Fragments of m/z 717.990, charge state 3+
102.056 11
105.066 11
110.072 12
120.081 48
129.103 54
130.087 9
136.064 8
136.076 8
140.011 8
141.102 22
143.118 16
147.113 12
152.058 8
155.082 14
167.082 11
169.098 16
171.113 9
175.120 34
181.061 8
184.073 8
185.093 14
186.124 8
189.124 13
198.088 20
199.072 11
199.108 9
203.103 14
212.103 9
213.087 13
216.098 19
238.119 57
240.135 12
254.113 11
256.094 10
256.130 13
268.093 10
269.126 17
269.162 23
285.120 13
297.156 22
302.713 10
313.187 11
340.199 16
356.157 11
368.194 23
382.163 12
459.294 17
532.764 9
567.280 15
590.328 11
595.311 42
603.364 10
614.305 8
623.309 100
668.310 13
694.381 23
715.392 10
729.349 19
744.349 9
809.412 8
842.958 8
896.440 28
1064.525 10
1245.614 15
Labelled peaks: y1 175.120, y5 590.328, y11 1245.614, y11^2 623.309, y13^2 729.349, b2 216.098, y11-H2O^2 614.305, b2-H2O 198.088, b2-NH3 199.072, b3-H3PO4 285.120, b4-H3PO4 356.157, internal AAGI 313.187, imm E 102.056
Sequence: SQS[+79.9663]AAGIPDPGDEEKGETKR
Reliability: 85%
Molecular formula: C84H139N26O38P
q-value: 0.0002
From protein: Histone transcription regulator 3 homolog (NCU04512, Q7RY51)
Neutral mass: 2150.948 Da

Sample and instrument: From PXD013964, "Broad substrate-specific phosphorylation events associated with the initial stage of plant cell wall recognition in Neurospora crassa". The sample was obtained from Neurospora crassa. Recorded for this sample: strain: FGSC 2489; genotype: wild type; medium: Vogel's salts, pre-grown on 2% sucrose; treatment: cellobiose; dose: 0.5%; time: 2 minute; extract: IMAC phosphopeptide enrichment. The peptides result from digestion with trypsin. Instrument of acquisition: Q Exactive.